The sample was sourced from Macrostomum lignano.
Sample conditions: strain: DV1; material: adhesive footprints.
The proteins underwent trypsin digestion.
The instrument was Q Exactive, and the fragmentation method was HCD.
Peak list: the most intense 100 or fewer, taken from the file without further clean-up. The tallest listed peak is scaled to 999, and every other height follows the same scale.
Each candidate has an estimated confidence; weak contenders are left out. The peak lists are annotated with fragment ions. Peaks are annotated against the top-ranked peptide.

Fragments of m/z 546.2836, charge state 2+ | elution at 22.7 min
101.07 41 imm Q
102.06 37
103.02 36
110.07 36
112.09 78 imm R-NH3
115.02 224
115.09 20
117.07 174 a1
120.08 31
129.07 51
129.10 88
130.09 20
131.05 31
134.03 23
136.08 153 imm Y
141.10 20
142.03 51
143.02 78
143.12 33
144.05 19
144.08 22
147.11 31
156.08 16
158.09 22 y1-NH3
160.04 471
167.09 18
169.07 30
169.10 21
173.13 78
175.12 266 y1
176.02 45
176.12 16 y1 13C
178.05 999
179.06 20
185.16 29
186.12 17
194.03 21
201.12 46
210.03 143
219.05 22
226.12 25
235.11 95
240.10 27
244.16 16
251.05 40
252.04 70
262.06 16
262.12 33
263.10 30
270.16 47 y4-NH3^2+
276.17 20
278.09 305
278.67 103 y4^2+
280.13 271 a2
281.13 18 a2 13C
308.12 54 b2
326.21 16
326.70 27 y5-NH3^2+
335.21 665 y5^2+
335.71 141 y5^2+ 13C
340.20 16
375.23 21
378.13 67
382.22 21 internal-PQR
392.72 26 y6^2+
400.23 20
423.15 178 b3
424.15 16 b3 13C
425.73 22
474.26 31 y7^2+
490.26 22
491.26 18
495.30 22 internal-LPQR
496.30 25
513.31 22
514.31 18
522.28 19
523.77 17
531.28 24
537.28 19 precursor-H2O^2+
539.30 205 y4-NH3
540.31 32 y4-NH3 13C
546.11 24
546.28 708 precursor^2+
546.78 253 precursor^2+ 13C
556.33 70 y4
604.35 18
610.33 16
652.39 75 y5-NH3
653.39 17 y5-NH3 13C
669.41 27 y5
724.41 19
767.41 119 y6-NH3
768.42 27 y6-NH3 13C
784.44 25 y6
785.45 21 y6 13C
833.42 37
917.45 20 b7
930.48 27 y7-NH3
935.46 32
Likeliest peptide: [Carbamidomethyl]-SYDLPQRR 85%
Mods: carbamidomethylation on the N-terminus
Explained intensity: 50%
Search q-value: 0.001
Neutral mass: 1090.553 Da
Stretches of unproven order: P5-R7